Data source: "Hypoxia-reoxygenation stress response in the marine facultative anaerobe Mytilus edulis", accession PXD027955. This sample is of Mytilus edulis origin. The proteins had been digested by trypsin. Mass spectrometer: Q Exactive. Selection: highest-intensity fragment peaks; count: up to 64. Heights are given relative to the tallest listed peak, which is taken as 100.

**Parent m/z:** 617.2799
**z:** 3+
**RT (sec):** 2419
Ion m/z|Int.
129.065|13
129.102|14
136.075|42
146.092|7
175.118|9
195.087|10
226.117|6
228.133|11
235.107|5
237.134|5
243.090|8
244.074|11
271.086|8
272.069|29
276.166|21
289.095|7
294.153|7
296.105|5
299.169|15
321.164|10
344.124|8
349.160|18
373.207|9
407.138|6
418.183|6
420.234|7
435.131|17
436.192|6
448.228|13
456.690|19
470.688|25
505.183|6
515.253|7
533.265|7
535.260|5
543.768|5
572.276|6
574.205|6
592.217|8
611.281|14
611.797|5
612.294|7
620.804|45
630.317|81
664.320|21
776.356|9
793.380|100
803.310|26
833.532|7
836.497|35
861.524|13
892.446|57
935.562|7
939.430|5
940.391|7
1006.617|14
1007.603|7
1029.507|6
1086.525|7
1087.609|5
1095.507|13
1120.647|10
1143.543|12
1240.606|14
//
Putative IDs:
1) QC[Carbamidomethyl]YASPGGHVYPQETR (0.99)
Modified residues: carbamidomethylation on C2
Monoisotopic mass: 1848.8213 Da
Precursor mass error: -1.9 ppm
Share of listed intensity explained: 68%
Backbone bonds with an ion: 12 of 15
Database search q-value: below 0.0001
Measured neutral mass: 1848.818 Da
Annotation: 136.08 = imm(Y), 175.12 = y1, 195.09 = int GH, 226.12 = int PQ, 235.11 = int YA, 237.13 = int HV, 271.09 = b2-H2O, 272.07 = b2-NH3, 276.17 = y2, 289.10 = b2, 294.15 = int GHV, 349.16 = int PGGH, 435.13 = b3-NH3, 448.23 = int PGGHV, 470.69 = b9-H2O++, 505.18 = b4-H2O, 515.25 = y8++, 533.27 = y4, 543.77 = y9++, 572.28 = y10++, 592.22 = b5-H2O, 611.80 = y11-H2O++, 612.29 = y11-NH3++, 620.80 = y11++, 630.32 = y5, 664.32 = y12++, 776.36 = y6-NH3, 793.38 = y6, 803.31 = b8-H2O, 892.45 = y7, 1029.51 = y8, 1086.53 = y9, 1143.54 = y10, 1240.61 = y11